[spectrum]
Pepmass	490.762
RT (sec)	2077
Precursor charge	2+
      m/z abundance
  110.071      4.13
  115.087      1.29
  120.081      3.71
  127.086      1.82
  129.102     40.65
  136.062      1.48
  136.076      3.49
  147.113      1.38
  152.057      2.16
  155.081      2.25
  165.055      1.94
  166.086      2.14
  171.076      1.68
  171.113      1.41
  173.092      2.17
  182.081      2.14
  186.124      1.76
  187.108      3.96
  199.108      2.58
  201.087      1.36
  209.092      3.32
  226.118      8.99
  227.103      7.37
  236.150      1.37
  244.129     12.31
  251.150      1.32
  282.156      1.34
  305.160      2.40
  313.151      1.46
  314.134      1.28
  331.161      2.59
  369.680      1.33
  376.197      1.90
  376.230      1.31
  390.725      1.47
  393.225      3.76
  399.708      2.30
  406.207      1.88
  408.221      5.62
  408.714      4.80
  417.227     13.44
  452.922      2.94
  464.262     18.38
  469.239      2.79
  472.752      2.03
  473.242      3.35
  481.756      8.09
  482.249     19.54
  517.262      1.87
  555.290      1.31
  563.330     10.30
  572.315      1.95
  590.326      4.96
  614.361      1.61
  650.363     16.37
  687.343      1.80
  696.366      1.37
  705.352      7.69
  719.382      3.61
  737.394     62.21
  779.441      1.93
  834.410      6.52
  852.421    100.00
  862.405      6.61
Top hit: KDSSVAARF
ID confidence: confident, 99%
Calculated mass: 979.5087 Da
Explained intensity: 68%
Backbone bonds with an ion: 7 of 8
Precursor neutral mass: 979.509 Da
Order taken from the database: A7-R8
Fragment matches: 120.081 Imm-F, 166.086 y1, 171.113 int. VA, 187.108 int. SV, 201.087 b4-NH3^2, 226.118 b2-H2O, 227.103 b2-NH3, 244.129 b2, 305.160 y2-NH3, 313.151 b3-H2O, 314.134 b3-NH3, 331.161 b3, 376.197 y3-NH3, 393.225 y3, 399.708 b8-NH3^2, 408.221 b8^2, 464.262 y4, 481.756 p-H2O^2, 482.249 p-NH3^2, 517.262 b5, 563.330 y5, 650.363 y6, 719.382 y7-H2O, 737.394 y7, 834.410 y8-H2O, 852.421 y8

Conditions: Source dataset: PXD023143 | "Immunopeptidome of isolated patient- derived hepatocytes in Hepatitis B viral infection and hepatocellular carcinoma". The biological material was derived from Homo sapiens. The experiment did not involve protease digestion of the sample. The instrument was Orbitrap Fusion Lumos, and the fragmentation method was HCD.